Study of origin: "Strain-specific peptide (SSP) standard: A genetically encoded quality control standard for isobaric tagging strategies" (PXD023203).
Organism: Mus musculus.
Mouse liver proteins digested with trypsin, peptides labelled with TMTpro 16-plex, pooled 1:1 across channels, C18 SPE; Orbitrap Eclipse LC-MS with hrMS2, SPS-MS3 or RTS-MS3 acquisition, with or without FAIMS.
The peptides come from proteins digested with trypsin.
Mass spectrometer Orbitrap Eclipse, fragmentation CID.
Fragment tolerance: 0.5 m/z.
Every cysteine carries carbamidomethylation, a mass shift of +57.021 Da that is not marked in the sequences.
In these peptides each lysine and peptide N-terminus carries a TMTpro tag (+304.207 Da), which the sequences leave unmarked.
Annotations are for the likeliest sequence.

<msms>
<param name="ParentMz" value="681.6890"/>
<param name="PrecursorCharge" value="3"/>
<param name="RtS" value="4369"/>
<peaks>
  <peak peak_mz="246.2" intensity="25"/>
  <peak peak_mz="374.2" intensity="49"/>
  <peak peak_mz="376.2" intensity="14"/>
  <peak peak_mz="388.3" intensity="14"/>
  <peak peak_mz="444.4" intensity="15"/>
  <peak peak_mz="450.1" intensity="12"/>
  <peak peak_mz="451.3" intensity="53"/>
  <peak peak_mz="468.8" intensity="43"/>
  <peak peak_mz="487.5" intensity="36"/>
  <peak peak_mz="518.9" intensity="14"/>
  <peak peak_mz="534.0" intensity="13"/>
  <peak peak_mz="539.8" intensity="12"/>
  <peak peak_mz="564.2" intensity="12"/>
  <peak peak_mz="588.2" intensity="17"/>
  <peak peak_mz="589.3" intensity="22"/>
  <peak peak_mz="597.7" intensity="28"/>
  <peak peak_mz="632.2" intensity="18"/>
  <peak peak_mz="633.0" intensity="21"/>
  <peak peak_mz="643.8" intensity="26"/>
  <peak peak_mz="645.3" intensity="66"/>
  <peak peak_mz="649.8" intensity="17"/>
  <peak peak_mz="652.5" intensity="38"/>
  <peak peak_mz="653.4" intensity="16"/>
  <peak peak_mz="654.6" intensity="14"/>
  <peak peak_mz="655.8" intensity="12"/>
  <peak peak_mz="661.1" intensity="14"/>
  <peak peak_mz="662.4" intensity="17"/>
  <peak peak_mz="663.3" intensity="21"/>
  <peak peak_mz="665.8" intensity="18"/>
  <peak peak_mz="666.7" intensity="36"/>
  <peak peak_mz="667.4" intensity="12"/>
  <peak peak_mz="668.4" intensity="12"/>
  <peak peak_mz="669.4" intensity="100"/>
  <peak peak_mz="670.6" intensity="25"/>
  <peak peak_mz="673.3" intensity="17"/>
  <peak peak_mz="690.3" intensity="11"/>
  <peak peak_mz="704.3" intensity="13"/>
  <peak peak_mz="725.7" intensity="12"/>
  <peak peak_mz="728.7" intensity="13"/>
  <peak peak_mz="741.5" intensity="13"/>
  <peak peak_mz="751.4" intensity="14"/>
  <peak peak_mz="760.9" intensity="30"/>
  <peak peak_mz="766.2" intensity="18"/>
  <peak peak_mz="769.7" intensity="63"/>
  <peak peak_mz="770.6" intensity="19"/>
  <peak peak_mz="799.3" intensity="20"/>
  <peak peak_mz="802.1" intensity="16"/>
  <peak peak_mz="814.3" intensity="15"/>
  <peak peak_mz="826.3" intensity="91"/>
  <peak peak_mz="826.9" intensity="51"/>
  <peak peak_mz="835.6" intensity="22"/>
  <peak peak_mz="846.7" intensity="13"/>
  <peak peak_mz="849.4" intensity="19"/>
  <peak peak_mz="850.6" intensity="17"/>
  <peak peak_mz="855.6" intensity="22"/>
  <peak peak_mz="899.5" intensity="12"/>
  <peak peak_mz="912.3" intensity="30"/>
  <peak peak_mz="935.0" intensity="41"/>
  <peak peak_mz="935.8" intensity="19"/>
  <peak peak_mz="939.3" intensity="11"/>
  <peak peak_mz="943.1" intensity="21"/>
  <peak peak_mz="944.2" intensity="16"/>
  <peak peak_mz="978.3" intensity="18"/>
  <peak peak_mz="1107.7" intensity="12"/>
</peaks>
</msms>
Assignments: y3 at 374.2, b14²⁺ at 935.0, b3 at 652.5, y4 at 487.5, y2 at 246.2, b12²⁺ at 835.6, y7 at 849.4, y5 at 588.2, b3 M+1 at 653.4, b4 at 751.4, b10²⁺ at 728.7, b13²⁺ at 899.5, y9 at 1107.7
Best hit: LYAVNAEECTTLQAR, probable
Modifications: only the fixed ones; Formula: C81[13C]7H144N22[15N]2O29S; Calculated monoisotopic mass: 2042.0427 Da; Error: +1.2 ppm; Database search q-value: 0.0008; Protein: Enoyl-CoA delta isomerase 2 (Eci2, Q9WUR2); Precursor neutral mass: 2042.045 Da; Residues whose order the peaks leave open: L1-A3, N5-A6, C9-T10